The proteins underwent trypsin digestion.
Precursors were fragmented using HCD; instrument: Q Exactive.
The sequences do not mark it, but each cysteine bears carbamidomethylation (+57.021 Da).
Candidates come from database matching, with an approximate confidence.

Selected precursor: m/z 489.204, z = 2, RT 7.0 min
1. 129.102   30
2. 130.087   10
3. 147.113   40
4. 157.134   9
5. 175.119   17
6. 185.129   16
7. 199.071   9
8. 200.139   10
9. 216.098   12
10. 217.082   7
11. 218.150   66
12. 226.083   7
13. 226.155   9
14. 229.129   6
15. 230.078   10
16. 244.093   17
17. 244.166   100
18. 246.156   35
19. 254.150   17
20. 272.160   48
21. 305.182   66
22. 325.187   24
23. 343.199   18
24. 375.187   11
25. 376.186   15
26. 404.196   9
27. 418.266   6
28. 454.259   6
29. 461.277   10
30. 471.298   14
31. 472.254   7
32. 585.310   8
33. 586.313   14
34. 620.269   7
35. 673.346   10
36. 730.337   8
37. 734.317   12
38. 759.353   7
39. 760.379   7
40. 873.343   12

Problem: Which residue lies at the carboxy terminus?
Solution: K = lysine.

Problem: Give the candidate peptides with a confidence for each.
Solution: NENSECPK
Match probability: 99%

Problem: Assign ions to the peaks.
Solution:
- 147.11: y1
- 244.17: y2
- 404.20: y3
- 620.27: y5
- 734.32: y6
- 244.09: b2
- 129.10: y1-H2O
- 130.09: y1-NH3
- 226.16: y2-H2O
- 226.08: b2-H2O
- 216.10: a2

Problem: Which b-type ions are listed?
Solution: b2.